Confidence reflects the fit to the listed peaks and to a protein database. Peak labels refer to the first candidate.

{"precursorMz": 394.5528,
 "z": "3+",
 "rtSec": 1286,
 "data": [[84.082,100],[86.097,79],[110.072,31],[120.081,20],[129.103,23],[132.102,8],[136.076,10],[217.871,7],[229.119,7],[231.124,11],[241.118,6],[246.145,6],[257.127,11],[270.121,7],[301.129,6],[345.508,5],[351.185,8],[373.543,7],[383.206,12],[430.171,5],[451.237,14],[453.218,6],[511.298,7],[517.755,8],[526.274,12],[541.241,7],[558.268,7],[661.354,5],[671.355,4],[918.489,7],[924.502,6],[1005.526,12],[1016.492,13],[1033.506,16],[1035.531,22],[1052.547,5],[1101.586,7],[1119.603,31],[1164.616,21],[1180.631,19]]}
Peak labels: y(1) +I = 132.102, y(2) +N = 246.145, y(3) +H = 383.206, y(4) +K = 511.298, y(7) +YHI = 924.502, b(4) = 558.268, b(5) +I = 671.355, y(2)-NH3 = 229.119, y(8)-H2O = 1035.531, b(2)-NH3 = 241.118, b(4)-NH3 = 541.241, b(7)-H2O = 918.489, b(8)-NH3 = 1033.506, internal EYH = 430.171, K-NH3 immonium = 84.082, L/I immonium = 86.097, H immonium = 110.072, Y immonium = 136.076
Suggested sequence: KEYHIKHNI (near certain)
Precursor mass error: +1.1 ppm
Bond coverage: 6 of 8
From protein: Histone acetyltransferase KAT2A (KAT2A, Q92830)
Protein positions: 599-607

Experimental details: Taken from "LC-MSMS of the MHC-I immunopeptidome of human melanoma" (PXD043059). The biological material was derived from Homo sapiens. Conditions of this sample: extract: MHC class I immunoprecipitated peptides. Peptides analyzed as is, no protease digest. Instrument used: orbitrap.